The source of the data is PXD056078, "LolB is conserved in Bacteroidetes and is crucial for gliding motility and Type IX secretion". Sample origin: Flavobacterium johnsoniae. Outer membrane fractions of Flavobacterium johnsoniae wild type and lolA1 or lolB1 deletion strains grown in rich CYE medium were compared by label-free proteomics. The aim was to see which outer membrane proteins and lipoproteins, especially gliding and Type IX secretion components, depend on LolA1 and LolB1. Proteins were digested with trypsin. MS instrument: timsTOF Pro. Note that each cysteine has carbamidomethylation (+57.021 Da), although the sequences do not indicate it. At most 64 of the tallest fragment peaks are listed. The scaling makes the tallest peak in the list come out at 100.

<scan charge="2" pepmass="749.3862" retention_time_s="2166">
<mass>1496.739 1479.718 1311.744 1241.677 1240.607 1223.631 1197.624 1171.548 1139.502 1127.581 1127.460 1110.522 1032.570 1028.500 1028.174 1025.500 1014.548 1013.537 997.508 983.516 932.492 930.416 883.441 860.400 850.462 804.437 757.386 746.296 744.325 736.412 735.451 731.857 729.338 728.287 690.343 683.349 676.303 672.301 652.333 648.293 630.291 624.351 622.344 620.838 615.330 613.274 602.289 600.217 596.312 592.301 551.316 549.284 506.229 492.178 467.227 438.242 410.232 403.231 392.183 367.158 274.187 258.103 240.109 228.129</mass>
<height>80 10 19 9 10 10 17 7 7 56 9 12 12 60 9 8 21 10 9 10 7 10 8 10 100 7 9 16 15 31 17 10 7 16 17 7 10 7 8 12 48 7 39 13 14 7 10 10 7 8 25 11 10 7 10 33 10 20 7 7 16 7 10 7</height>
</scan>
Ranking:
1) EQLNYDLAIYQK (99%)
Formula: C68H104N16O22
Calculated mass: 1496.7511 Da
Explained intensity: 40%
Backbone bonds with an ion: 8 of 11
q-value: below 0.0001
Annotated peaks:
ion	m/z
int. YDL	392.18
y3+	438.24
b4-H2O+	467.23
int. LNYD	506.23
y4+	551.32
y10++	620.84
y5+	622.34
b5-H2O+	630.29
b5+	648.29
y6+	735.45
b6-NH3+	746.30
y7+	850.46
b8-NH3+	930.42
y8+	1013.54
y9+	1127.58
y10-NH3+	1223.63